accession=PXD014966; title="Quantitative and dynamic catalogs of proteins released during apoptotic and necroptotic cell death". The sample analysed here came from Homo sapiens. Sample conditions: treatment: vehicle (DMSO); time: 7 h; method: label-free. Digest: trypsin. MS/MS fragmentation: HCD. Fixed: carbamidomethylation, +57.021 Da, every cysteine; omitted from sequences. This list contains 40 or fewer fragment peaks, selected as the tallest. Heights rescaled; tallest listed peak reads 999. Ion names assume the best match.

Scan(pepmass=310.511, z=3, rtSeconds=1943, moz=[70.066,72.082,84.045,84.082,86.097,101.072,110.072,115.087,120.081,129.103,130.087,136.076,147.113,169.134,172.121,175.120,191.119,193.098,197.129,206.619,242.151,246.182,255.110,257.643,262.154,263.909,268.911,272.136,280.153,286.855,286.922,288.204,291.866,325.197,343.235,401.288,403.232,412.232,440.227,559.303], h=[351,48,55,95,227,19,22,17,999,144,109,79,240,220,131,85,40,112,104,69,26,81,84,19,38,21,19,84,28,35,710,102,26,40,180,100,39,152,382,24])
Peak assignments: y1 147.113, y2 246.182, y3 343.235, y3 2+ 172.121, b2 272.136, b4 440.227, y1-H2O 129.103, y1-NH3 130.087, b2-NH3 255.110, a4 412.232, int PV-CO 169.134, int PV 197.129, int RPA 325.197, immonium P 70.066, immonium V 72.082, immonium K-NH3 84.082, immonium F 120.081
Candidate: DRPAFPVK, 99%
Modifications: none
Chemical formula: C43H68N12O11
Backbone bonds with an ion: 5 of 7
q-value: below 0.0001
From protein: Chromatin assembly factor 1 subunit A (CHAF1A, Q13111)
Residues: 23-30
Observed mass: 928.511 Da
Residues whose order the peaks leave open: D1-R2, P3-A4